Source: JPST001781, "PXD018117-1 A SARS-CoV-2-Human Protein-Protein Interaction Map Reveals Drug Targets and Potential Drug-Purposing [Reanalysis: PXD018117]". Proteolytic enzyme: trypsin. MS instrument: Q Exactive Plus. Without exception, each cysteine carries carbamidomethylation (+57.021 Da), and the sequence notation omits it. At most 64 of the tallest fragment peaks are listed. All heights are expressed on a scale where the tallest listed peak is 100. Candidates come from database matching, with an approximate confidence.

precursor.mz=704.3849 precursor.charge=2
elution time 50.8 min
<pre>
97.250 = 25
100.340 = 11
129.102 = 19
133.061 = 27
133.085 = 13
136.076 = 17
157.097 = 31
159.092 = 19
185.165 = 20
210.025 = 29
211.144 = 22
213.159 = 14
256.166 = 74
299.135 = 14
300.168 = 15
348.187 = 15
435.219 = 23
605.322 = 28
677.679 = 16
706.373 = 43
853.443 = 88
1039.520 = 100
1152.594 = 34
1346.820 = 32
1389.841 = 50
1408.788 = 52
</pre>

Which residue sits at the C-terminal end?
It is lysine (K).

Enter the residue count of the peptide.
It has 14 residues.

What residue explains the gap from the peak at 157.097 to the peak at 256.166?
The residue mass of valine (V) is 99.068, which matches the gap of 99.069.

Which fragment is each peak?
348.187 → y(4)
435.219 → y(5) +S
605.322 → y(7) +GL
706.373 → y(8) +T
853.443 → y(9) +F
1039.520 → y(10) +W
1152.594 → y(11) +L
157.097 → b(2) +GV
256.166 → b(3) +V
129.102 → a(2)
185.165 → internal-VL-CO
213.159 → internal-VL
300.168 → internal-LW
159.092 → imm W

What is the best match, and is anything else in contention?
#1 GVVLWFTGLSGSGK [0.99]

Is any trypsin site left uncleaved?
There are none.

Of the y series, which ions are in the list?
y4, y5, y7, y8, y9, y10 and y11.